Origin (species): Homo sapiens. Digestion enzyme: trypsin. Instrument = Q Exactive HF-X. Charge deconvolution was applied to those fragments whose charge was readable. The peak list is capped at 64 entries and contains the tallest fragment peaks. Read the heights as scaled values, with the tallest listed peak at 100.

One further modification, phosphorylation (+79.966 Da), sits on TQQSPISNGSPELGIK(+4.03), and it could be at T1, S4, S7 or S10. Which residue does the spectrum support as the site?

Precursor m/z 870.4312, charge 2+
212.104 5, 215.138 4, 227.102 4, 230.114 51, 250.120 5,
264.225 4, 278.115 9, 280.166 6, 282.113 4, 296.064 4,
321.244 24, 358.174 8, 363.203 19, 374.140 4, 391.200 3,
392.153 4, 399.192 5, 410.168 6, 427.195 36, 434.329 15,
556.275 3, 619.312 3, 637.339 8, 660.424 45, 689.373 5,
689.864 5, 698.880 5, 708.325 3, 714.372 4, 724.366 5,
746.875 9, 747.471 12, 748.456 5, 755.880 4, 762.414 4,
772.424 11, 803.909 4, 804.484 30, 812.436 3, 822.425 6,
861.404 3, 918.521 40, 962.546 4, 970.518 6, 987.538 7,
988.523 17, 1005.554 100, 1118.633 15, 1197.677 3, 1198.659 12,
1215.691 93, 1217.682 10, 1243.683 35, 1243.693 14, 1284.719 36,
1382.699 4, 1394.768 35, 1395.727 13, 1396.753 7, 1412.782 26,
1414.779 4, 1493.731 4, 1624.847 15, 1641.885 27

On the basis of b2 at 230.114, b3 at 358.174 and y13 at 1382.699, the site that fits is S4, not T1. Putting the modification on S4 matches y10 at 1005.554, y11 at 1118.633 and y12 at 1215.691; putting it on S7 does not. There is a fit between y9 at 918.521, y10 at 1005.554 and y12 at 1215.691 and S4, and none between y9 at 918.521, y10 at 1005.554 and y12 at 1215.691 and S10. The peptide is TQQS(+79.97)PISNGSPELGIK(+4.03); the site is S4.

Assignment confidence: near certain
Fragment matches:
| m/z | ion |
|---|---|
| 212.104 | b2-H2O |
| 227.102 | internal PE |
| 230.114 | b2 |
| 264.225 | y2 |
| 296.064 | internal QS(+79.97) |
| 321.244 | y3 |
| 358.174 | b3 |
| 427.195 | b4-H3PO4 |
| 434.329 | y4 |
| 556.275 | internal PISNGS |
| 637.339 | b6-H3PO4 |
| 660.424 | y6 |
| 724.366 | b7-H3PO4 |
| 746.875 | y14-H2O²⁺ |
| 755.880 | y14²⁺ |
| 804.484 | y8 |
| 918.521 | y9 |
| 987.538 | y10-H2O |
| 988.523 | y10-NH3 |
| 1005.554 | y10 |
| 1118.633 | y11 |
| 1197.677 | y12-H2O |
| 1198.659 | y12-NH3 |
| 1215.691 | y12 |
| 1284.719 | y13-H3PO4 |
| 1382.699 | y13 |
| 1412.782 | y14-H3PO4 |
| 1493.731 | y14-NH3 |